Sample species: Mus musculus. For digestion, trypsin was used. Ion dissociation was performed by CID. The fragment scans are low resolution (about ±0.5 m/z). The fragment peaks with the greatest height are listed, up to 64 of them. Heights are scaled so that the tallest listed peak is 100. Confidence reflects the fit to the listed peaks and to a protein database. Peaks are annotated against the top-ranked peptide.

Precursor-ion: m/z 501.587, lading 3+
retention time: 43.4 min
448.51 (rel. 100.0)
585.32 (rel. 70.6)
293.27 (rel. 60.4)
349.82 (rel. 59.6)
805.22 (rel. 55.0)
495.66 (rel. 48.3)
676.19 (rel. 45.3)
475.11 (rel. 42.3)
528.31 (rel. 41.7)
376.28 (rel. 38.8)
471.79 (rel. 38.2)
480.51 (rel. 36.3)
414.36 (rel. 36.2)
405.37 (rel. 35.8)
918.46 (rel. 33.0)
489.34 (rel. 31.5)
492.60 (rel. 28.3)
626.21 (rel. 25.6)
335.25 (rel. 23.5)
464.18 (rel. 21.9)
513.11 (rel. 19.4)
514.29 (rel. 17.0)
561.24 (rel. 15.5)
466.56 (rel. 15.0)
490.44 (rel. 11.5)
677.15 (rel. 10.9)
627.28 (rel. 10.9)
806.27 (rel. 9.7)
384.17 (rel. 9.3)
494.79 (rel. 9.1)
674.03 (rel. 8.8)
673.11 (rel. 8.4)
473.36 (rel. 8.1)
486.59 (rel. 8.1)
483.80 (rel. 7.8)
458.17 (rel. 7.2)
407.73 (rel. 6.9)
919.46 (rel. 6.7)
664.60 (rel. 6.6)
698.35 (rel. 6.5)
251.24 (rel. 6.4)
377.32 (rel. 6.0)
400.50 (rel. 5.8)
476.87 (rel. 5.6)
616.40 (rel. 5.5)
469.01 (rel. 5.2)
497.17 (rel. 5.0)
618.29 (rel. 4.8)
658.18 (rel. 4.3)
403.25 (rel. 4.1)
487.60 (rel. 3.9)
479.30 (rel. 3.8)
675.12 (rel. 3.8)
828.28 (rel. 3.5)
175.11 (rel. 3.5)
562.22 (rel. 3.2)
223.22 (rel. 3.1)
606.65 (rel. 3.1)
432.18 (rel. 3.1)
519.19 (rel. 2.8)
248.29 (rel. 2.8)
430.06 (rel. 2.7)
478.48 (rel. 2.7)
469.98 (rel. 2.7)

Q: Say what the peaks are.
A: 175.11 is y1 +R; 335.25 is y2 +C[Carbamidomethyl]; 448.51 is y3 +I; 585.32 is y4 +H; 293.27 is y4²⁺; 698.35 is y5 +L; 349.82 is y5²⁺; 414.36 is y6²⁺ +E; 471.79 is y7²⁺ +D; 432.18 is b2 +[TMT6plex]-TT; 561.24 is b3 +E; 676.19 is b4 +D; 805.22 is b5 +E; 403.25 is b5²⁺; 918.46 is b6 +L; 528.31 is b7²⁺ +H; 495.66 is precursor-H2O³⁺; 562.22 is b3 M+1; 677.15 is b4 M+1; 806.27 is b5 M+1; 919.46 is b6 M+1

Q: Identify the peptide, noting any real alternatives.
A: [TMT6plex]-TTEDELHIC[Carbamidomethyl]R (confidence 0.99)

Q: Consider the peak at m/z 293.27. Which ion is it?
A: Assignment for m/z 293.27: y4²⁺, i.e. the last 4 residues (HICR), charge 2+.